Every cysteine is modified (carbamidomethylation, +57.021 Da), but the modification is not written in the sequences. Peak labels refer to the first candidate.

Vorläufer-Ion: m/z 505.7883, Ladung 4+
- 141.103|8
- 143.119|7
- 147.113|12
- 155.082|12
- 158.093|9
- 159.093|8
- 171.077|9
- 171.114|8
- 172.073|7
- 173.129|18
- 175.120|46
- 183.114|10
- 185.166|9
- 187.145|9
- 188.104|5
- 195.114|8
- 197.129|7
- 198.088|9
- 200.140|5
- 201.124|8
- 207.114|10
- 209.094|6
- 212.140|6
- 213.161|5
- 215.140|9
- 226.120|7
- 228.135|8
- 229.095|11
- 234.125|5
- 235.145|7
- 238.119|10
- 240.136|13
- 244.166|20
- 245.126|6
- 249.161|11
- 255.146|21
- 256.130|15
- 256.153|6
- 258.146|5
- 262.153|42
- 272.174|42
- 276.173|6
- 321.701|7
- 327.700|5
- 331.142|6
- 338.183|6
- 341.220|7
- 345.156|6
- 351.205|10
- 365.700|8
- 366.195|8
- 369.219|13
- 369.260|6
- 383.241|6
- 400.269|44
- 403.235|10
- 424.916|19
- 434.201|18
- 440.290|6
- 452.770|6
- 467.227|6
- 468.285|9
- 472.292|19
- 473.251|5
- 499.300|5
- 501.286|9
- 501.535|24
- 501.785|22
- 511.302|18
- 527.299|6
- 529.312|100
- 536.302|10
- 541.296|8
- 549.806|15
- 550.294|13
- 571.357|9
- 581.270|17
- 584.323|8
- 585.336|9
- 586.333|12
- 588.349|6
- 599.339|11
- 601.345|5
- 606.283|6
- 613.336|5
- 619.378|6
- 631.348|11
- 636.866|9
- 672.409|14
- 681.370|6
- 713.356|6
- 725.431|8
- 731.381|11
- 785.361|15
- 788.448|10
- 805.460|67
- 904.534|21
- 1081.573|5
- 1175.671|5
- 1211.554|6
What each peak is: int. PG (155.082); y1-NH3 (158.093); y1 (175.120); int. LV-CO (185.166); int. TL-CO (187.145); a2 (188.104); int. TL-H2O (197.129); b2-H2O (198.088); int. LV (213.161); int. TL (215.140); int. PGT-H2O (238.119); int. KE-H2O (240.136); y2-NH3 (255.146); int. PGT (256.130); y4-H2O 2+ (256.153); int. KE (258.146); y2 (272.174); int. FK (276.173); y5 2+ (321.701); b3-H2O (345.156); b6-H2O 2+ (365.700); b6-NH3 2+ (366.195); y3-NH3 (383.241); y3 (400.269); y6 2+ (403.235); y11 3+ (424.916); y7 2+ (452.770); int. IEKP (468.285); b4-H2O (473.251); precursor-H2O 4+ (501.286); precursor-NH3 4+ (501.535); precursor-NH3 4+ 13C (501.785); y4-H2O (511.302); y4 (529.312); b10-H2O 2+ (549.806); b10-NH3 2+ (550.294); y10 2+ (588.349); b11-H2O 2+ (599.339); b5-H2O (601.345); y16 3+ (631.348); y11 2+ (636.866); b12-NH3 2+ (681.370); b6-NH3 (731.381); y6-NH3 (788.448); y6 (805.460); y7 (904.534); y10 (1175.671)
First choice: QSFKKEPGTLVYIEKPR
Confidence: confident
Calculated monoisotopic mass: 2019.1153 Da; Precursor mass error: +4.3 ppm; Explained intensity: 59%; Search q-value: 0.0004

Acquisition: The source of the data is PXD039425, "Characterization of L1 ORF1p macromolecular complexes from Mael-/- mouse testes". The analysed material came from Mus musculus. Anti-ORF1p antibody on Dynabeads M-270 Epoxy, testis extracts; beads dissolved in SDS/DTT, in-solution trypsin digestion, desalting; nanoLC (UltiMate 3000, PicoFrit C18, 3-36% acetonitrile) on Q Exactive; Proteome Discoverer SEQUEST, PSM counts. Recorded for this sample: strain: C57BL/6; material: testis extract; genotype: Mael knockout; time: 3 months of age; treatment: anti-ORF1p immunoprecipitation; rnase treatment: none. The protease here was trypsin. Instrument: Q Exactive (fragmentation by HCD).